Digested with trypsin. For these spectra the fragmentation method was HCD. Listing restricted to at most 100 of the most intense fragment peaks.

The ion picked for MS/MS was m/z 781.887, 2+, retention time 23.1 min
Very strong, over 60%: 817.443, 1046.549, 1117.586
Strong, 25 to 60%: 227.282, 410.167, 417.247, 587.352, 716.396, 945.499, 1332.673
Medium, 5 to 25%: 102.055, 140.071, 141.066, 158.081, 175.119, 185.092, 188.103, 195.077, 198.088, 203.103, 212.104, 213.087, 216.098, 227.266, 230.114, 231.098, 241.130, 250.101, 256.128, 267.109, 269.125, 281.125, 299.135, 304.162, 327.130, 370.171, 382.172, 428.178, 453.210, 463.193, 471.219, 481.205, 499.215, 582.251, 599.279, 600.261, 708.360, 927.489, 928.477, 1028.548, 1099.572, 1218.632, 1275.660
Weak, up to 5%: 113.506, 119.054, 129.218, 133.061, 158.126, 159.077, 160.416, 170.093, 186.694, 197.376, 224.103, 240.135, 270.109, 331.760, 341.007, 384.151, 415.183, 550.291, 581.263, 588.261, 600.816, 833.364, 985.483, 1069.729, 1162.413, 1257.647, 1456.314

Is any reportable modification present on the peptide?
None.

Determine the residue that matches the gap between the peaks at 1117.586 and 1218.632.
Measured gap 101.046 versus residue mass 101.048: a match to threonine (T).

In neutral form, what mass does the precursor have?
1561.759 Da. Working: subtract the proton mass 1.00728 from the m/z, then multiply by 2.

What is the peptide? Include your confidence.
ETGGTATQTEGILER (99%)

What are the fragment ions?
1046.55 = y9 | 817.44 = y7 | 1117.59 = y10 | 945.50 = y8 | 1332.67 = y13 | 587.35 = y5 | 716.40 = y6 | 417.25 = y3 | 175.12 = y1 | 1218.63 = y11 | 428.18 = b5-H2O | 198.09 = internal TGG-H2O | 928.48 = y8-NH3 | 1275.66 = y12 | 216.10 = internal TGG | 327.13 = b4-H2O | 203.10 = a2 | 231.10 = b2 | 304.16 = y2 | 499.22 = b6-H2O | 927.49 = y8-H2O | 213.09 = b2-H2O | 1099.57 = y10-H2O | 230.11 = internal TQ | 1028.55 = y9-H2O | 141.07 = internal TG-H2O | 708.36 = y14-H2O++ | 102.06 = a1 | 212.10 = internal TQ-H2O | 600.26 = b7-H2O | 270.11 = b3-H2O | 550.29 = y10-H2O++ | 159.08 = internal TG | 600.82 = y11-H2O++ | 1257.65 = y12-H2O